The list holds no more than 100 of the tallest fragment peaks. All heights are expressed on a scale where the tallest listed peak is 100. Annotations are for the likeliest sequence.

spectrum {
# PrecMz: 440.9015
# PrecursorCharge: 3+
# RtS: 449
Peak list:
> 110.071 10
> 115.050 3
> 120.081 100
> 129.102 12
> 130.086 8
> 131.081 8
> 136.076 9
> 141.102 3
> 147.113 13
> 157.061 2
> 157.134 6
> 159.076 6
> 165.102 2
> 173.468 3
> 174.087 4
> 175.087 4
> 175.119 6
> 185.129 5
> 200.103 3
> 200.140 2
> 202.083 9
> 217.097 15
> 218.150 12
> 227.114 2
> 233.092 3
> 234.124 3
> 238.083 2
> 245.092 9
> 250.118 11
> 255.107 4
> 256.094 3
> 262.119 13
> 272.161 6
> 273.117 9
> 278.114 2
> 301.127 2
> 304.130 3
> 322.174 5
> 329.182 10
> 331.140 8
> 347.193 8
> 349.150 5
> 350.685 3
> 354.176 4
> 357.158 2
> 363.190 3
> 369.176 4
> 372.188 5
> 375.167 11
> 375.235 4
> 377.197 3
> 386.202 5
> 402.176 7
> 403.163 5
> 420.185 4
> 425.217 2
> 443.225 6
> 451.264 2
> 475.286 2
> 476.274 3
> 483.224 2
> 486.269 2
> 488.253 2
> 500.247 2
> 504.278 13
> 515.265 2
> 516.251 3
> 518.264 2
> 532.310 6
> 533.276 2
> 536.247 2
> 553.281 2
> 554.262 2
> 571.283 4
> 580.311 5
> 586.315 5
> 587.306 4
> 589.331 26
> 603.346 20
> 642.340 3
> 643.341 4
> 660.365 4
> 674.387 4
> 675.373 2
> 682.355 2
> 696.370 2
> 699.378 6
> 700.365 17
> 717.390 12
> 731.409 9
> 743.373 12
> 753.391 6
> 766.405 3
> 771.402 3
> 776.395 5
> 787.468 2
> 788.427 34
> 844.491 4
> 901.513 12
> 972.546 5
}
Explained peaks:
| m/z | ion |
|---|---|
| 120.081 | F immonium |
| 129.102 | y1-H2O+ |
| 130.086 | y1-NH3+ |
| 131.081 | int SA-CO |
| 147.113 | y1+ |
| 157.134 | int AL-CO |
| 159.076 | int SA |
| 174.087 | int NS-CO |
| 185.129 | int AL |
| 200.103 | int AQ |
| 200.140 | y2-H2O+ |
| 202.083 | int NS |
| 218.150 | y2+ |
| 234.124 | a2+ |
| 245.092 | b2-NH3+ |
| 255.107 | int NSA-H2O |
| 262.119 | b2+ |
| 272.161 | int SAL |
| 273.117 | int NSA |
| 329.182 | y3-H2O+ |
| 331.140 | b3-H2O+ |
| 347.193 | y3+ |
| 349.150 | b3+ |
| 350.685 | y5-NH3++ |
| 354.176 | int K(+114.04)E-H2O |
| 372.188 | int K(+114.04)E |
| 386.202 | y6-NH3++ |
| 402.176 | b4-H2O+ |
| 403.163 | b4-NH3+ |
| 420.185 | b4+ |
| 425.217 | int K(+114.04)EA-H2O |
| 443.225 | int K(+114.04)EA |
| 451.264 | y7++ |
| 500.247 | int QK(+114.04)E |
| 515.265 | b5-H2O+ |
| 516.251 | b5-NH3+ |
| 533.276 | b5+ |
| 571.283 | int AQK(+114.04)E |
| 589.331 | y4+ |
| 699.378 | y5-H2O+ |
| 700.365 | y5-NH3+ |
| 717.390 | y5+ |
| 771.402 | y6-NH3+ |
| 788.427 | y6+ |
| 901.513 | y7+ |
| 972.546 | y8+ |
Best candidate: FNSALAQK(+114.04)EAK - near certain, 99%
Modifications: a diglycine remnant of ubiquitin on K8 | Molecular formula: C57H93N17O19 | Calculated mass: 1319.6834 Da | Mass error: -0.5 ppm | Matched intensity: 63% | Measured neutral mass: 1319.683 Da | Residues the ladder does not order: F1-N2

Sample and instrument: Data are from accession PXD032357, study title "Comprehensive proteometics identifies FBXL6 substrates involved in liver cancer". organism=Mus musculus. Sample details: material: liver tissue; health: normal tissue. Peptides were produced with trypsin as the protease. Note that the data were acquired on Orbitrap Fusion with HCD fragmentation.